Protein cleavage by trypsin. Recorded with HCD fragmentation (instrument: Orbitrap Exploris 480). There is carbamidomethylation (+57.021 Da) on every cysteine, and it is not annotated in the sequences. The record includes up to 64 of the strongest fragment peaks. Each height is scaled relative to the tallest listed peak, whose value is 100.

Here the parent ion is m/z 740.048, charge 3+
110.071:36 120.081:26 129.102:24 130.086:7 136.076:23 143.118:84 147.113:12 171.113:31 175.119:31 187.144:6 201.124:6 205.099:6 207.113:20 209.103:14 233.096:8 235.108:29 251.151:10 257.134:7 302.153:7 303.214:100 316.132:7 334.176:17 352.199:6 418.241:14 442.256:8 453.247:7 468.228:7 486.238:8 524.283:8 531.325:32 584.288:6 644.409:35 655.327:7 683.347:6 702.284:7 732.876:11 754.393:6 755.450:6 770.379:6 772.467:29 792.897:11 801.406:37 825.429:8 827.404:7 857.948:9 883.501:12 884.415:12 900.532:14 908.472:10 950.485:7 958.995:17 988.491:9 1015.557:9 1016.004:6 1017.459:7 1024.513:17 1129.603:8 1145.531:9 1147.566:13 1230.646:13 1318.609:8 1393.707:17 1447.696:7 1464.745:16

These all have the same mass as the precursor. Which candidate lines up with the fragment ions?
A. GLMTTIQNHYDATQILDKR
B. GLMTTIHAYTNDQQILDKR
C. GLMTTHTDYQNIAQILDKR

Option B.

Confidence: 99%
Peak identities:
imm. H: 110.071
imm. Y: 136.076
a2: 143.118
b2: 171.113
y1: 175.119
int(MT-28): 205.099
int(AY-28): 207.113
int(HA): 209.103
int(MT): 233.096
int(AY): 235.108
int(IH): 251.151
b3: 302.153
y2: 303.214
int(TIH): 352.199
y3: 418.241
y7-17^2+: 442.256
int(TTIH): 453.247
b5-18: 486.238
y4: 531.325
y5: 644.409
y17^3+: 683.347
y12^2+: 732.876
b7: 754.393
y6: 772.467
y13-17^2+: 792.897
y13^2+: 801.406
b8: 825.429
y14^2+: 857.948
y7-17: 883.501
y7: 900.532
y15^2+: 908.472
y16-17^2+: 950.485
y16^2+: 958.995
b9: 988.491
y8: 1015.557
y17-17^2+: 1016.004
y17^2+: 1024.513
y9: 1129.603
y10: 1230.646
b12: 1318.609
y11: 1393.707
y12: 1464.745